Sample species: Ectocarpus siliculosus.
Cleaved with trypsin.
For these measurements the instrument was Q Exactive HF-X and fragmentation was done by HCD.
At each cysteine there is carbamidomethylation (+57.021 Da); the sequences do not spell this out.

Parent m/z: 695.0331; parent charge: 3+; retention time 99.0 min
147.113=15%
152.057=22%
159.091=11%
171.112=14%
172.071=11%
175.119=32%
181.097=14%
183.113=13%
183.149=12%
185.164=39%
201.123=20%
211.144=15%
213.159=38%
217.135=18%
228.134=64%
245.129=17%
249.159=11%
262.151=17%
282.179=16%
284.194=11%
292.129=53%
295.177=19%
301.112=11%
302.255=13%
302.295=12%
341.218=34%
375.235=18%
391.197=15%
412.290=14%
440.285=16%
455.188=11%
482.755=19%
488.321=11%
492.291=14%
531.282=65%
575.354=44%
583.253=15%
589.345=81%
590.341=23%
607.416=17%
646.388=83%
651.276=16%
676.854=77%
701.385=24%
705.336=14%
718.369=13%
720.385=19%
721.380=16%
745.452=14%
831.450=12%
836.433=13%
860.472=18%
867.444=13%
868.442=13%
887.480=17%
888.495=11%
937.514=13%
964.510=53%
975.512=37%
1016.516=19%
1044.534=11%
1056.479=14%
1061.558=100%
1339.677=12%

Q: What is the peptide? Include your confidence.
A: GGLLVYQYQPPFMPGFLR
Estimated probability: 99%

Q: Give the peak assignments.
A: y(1) 175.119; y(4) 492.291; y(5) 589.345; y(5)++ 295.177; y(6) 720.385; y(7) 867.444; y(8) 964.510; y(8)++ 482.755; y(9) 1061.558; y(9)++ 531.282; y(11)++ 676.854; b(3) 228.134; b(4) 341.218; b(5) 440.285; y(9)-NH3 1044.534; a(5) 412.290; internal VYQ 391.197; internal YQY 455.188; internal YQYQ 583.253; y(7) isotope 868.442

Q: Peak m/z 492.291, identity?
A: m/z 492.291 = y(4); the last 4 residues (GFLR), charge 1+.

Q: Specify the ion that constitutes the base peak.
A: The signal at m/z 1061.558 corresponds to y(9), namely the last 9 residues (PPFMPGFLR), charge 1+.

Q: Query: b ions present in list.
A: b3, b4 and b5.